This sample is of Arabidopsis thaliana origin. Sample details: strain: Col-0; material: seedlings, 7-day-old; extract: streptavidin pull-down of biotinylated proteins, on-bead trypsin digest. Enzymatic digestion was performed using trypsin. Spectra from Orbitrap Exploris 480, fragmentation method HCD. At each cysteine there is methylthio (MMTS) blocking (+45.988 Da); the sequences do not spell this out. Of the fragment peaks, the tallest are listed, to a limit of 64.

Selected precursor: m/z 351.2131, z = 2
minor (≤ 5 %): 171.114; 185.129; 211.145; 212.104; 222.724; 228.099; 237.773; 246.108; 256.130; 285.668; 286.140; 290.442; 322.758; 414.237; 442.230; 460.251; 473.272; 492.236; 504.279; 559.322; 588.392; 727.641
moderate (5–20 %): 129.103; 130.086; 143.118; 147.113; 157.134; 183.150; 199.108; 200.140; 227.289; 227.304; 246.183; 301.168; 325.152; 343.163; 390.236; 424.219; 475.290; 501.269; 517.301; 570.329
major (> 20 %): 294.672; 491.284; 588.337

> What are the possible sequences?
1) LPTGSVK 95%

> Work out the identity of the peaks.
294.672 is y6++, 588.337 is y6, 491.284 is y5, 147.113 is y1, 390.236 is y4, 129.103 is y1-H2O, 246.183 is y2, 130.086 is y1-NH3, 199.108 is int PT, 343.163 is int PTGS, 183.150 is a2, 570.329 is y6-H2O, 171.114 is int PT-CO, 211.145 is b2, 256.130 is int PTG, 246.108 is int TGS, 228.099 is int TGS-H2O, 473.272 is y5-H2O, 442.230 is int PTGSV, 285.668 is y6-H2O++

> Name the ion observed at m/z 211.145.
The peak at m/z 211.145 belongs to b2, i.e. the first 2 residues (LP), charge 1+.

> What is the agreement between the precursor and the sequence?
Error in ppm: -0.4 (calculated m/z 351.2132).